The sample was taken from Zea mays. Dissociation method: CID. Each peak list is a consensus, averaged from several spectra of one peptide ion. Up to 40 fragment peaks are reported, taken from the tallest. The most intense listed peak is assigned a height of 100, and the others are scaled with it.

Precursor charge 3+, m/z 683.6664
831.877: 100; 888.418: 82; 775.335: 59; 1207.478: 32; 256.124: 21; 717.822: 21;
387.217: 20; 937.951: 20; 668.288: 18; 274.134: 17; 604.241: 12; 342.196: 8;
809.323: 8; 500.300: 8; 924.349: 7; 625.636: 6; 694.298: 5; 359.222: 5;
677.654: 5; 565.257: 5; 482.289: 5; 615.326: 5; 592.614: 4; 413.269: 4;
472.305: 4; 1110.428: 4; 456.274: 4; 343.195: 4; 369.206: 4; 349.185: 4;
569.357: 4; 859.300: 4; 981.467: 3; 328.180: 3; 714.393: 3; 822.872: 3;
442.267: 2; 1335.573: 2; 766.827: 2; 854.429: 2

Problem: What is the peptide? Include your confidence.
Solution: SSVLLDVKPWDDETDMAK
Certainty: 0.99
Other candidates: none in contention

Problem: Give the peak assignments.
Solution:
- y3, 349.185
- y5, 565.257
- y6, 694.298
- y7, 809.323
- y8, 924.349
- y9, 1110.428
- y10, 1207.478
- y10++, 604.241
- y11, 1335.573
- y11++, 668.288
- y12++, 717.822
- y13++, 775.335
- y14++, 831.877
- y15++, 888.418
- y15+++, 592.614
- y16++, 937.951
- y16+++, 625.636
- y17++, 981.467
- b3, 274.134
- b4, 387.217
- b5, 500.300
- b6, 615.326
- b7, 714.393
- y13-NH3++, 766.827
- y14-H2O++, 822.872
- b3-H2O, 256.124
- b4-H2O, 369.206
- b5-H2O, 482.289
- a4, 359.222
- a5, 472.305
- p-H2O+++, 677.654
- LDV internal, 328.180
- LLD internal, 342.196
- DVK internal, 343.195
- SVLL internal, 413.269
- LDVK internal, 456.274